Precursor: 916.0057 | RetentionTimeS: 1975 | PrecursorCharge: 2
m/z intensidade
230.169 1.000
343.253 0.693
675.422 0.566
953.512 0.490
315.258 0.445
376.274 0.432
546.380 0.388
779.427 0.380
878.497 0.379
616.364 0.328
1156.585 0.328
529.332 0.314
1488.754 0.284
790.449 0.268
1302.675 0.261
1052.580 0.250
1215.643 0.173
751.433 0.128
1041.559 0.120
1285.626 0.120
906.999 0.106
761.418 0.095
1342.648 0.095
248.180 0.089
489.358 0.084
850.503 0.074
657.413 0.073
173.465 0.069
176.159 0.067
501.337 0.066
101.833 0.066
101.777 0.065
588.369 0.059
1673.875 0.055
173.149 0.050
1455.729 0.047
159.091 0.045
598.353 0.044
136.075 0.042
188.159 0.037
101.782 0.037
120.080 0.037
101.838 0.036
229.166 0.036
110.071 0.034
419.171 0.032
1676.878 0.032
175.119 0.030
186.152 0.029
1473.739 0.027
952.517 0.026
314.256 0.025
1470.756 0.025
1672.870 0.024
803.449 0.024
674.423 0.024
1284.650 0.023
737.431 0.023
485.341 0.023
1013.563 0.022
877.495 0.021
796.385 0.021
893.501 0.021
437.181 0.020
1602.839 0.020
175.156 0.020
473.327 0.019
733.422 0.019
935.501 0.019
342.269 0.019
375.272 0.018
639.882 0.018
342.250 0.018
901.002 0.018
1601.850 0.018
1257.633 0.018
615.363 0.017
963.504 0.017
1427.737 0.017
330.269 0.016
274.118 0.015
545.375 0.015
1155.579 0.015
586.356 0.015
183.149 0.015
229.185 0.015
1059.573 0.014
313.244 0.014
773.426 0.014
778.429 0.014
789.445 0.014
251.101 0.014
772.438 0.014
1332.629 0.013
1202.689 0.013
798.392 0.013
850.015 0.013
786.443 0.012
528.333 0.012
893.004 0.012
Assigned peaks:
y1 +K(tmt) 376.274
y2 +L 489.358
y3 +G 546.380
y4 +E 675.422
y5 +D 790.449
y6 +Y 953.512
y7 +V 1052.580
y8 +Y 1215.643
y9 +S 1302.675
y10 +W 1488.754
b1 +(tmt)-I 343.253
b2 +W 529.332
b3 +S 616.364
b4 +Y 779.427
b5 +V 878.497
b6 +Y 1041.559
b7 +D 1156.585
b8 +E 1285.626
b9 +G 1342.648
b10 +L 1455.729
y4-H2O 657.413
y5-H2O 772.438
y5-NH3 773.426
y6-H2O 935.501
y10-H2O 1470.756
b3-H2O 598.353
b4-H2O 761.418
a1 315.258
a2 501.337
a3 588.369
a4 751.433
a5 850.503
a6 1013.563
a8 1257.633
a10 1427.737
parent-H2O^2 906.999
int(SY) 251.101
int(WS) 274.118
int(WSY-H2O) 419.171
int(WSY) 437.181
immonium Y 136.075
immonium W 159.091
intact tag 230.169
Best hit: (tmt)-IWSYVYDEGLK(tmt), 99%
PTMs: a TMT 6/10/11-plex tag on the N-terminus and a TMT 6/10/11-plex tag on K11
Molecular formula: C82[13C]8H133N15[15N]2O23
Precursor error: -0.0 ppm
Intensity explained: 85%
Protein's organism: Chaetomium thermophilum
Precursor neutral mass: 1829.997 Da
Order not shown by the fragments: none

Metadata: Derived from Thermochaetoides thermophila. Recorded for this sample: strain: CGMCC 3.17990; material: mycelium; medium: CCM medium; time: 3 days growth; temperature: 30, 50 and 55 °C mixed in one TMT set; fraction: 8. Proteolysis was carried out with trypsin. Data were collected with HCD fragmentation on Q Exactive Plus.